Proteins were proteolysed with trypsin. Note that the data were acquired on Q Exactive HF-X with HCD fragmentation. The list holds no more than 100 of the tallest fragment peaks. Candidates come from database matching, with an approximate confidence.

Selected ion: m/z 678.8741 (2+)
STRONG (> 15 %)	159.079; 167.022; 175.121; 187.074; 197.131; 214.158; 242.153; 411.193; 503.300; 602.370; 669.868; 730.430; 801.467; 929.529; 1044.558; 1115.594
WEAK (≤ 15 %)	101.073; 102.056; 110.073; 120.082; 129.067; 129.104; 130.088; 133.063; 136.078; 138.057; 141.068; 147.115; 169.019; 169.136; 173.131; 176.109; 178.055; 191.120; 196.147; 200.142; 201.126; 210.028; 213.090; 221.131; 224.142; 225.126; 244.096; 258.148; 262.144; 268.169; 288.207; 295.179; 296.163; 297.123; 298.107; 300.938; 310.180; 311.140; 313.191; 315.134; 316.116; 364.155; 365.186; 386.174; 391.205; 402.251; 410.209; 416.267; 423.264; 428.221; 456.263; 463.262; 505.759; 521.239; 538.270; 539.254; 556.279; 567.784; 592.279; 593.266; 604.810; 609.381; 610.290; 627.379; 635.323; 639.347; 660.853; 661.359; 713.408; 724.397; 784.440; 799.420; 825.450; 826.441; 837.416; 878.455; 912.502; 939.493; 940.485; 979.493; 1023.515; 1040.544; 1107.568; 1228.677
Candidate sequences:
  QLADQAQVTNIR (99%)
Mods: none | Calculated mass: 1355.7157 Da | Precursor error: +13.2 ppm | Explained intensity: 68% | Backbone bonds with an ion: 11 of 11 | Taxon: Leuconostoc gelidum
Annotated peaks:
669.87	precursor-H2O(2+)
1115.59	y10
801.47	y7
214.16	a2
503.30	y4
730.43	y6
602.37	y5
187.07	internal AD
1044.56	y9
929.53	y8
242.15	b2
159.08	internal AD-CO
175.12	y1
411.19	b4-NH3
410.21	b4-H2O
313.19	b3
610.29	b6-NH3
244.10	internal DQ
402.25	y3
224.14	b2-H2O
315.13	internal ADQ
296.16	b3-NH3
101.07	a1
539.25	b5-NH3
428.22	b4
225.13	b2-NH3
912.50	y8-NH3
288.21	y2
538.27	b5-H2O
295.18	b3-H2O
713.41	y6-NH3
456.26	y8-H2O(2+)
201.13	internal VT
784.44	y7-NH3
837.42	b8-NH3
556.28	b5
1228.68	y11
173.13	internal VT-CO
386.17	internal ADQA